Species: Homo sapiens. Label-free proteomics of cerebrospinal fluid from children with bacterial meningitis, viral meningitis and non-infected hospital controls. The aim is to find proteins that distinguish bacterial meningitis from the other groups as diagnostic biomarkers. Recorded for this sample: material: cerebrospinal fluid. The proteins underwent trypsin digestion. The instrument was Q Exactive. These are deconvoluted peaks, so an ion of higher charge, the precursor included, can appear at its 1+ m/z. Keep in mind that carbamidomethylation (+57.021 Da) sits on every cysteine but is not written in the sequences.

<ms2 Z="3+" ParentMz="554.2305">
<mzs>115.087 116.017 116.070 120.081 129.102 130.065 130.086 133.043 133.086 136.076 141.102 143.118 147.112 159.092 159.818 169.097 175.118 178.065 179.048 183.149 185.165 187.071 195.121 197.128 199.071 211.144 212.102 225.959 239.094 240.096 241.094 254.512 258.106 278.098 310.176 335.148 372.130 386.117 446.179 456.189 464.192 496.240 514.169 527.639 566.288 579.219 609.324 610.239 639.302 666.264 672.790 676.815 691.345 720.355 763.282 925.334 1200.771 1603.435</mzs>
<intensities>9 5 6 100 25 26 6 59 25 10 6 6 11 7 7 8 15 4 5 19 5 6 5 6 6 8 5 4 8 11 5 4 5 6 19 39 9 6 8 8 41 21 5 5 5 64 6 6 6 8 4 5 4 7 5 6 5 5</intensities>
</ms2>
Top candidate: EGAHCELERDECR
Confidence: 99%
Modified residues: only the fixed ones | Formula: C63H101N23O26S2 | Calculated mass: 1659.6730 Da | Error: -2.0 ppm | Intensity explained: 34% | Bond coverage: 7 of 12 | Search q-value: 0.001 | Measured neutral mass: 1659.670 Da | Peptide ends: one end was not made by the enzyme
Peak identities:
- 175.118: y1 +R
- 335.148: y2 +C
- 464.192: y3 +E
- 579.219: y4 +D
- 187.071: b2 +EG
- 258.106: b3 +A
- 278.098: b5^2+ +HC
- 446.179: y3-H2O
- 240.096: b3-H2O
- 133.043: immonium C(cam)